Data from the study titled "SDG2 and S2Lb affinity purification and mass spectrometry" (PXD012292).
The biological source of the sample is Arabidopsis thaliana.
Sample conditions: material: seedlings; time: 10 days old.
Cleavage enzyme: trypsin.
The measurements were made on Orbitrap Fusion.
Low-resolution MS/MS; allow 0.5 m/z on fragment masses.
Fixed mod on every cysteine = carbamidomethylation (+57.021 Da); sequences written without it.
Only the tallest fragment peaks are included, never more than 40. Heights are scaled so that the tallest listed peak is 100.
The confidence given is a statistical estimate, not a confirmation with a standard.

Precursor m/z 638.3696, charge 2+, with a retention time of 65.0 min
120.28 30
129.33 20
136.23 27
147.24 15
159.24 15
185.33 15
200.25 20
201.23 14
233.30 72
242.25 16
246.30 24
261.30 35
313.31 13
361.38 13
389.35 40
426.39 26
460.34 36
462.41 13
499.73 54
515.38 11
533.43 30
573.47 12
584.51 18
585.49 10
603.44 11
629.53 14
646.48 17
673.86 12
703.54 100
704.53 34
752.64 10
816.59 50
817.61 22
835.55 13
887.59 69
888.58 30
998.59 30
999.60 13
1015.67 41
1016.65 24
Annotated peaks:
* 147.24 = y1 +K
* 246.30 = y2 +V
* 462.41 = y4 +TD
* 533.43 = y5 +A
* 646.48 = y6 +L
* 703.54 = y7 +G
* 816.59 = y8 +I
* 887.59 = y9 +A
* 1015.67 = y10 +Q
* 261.30 = b2 +FL
* 389.35 = b3 +Q
* 460.34 = b4 +A
* 573.47 = b5 +I
* 515.38 = y5-H2O
* 233.30 = a2
* 361.38 = a3 or y3
* 629.53 = precursor-H2O++
* 704.53 = y7 isotope
* 817.61 = y8 isotope
* 888.58 = y9 isotope
* 1016.65 = y10 isotope
Candidate peptides: {"FLQAIGLATDVK": "firm, 99%"}
Modifications: none
Chemical formula: C59H98N14O17
Precursor error: +0.9 ppm
Explained intensity: 66%
Cleavages seen: 9 of 11
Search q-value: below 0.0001
Stretches of unproven order: F1-L2, T9-D10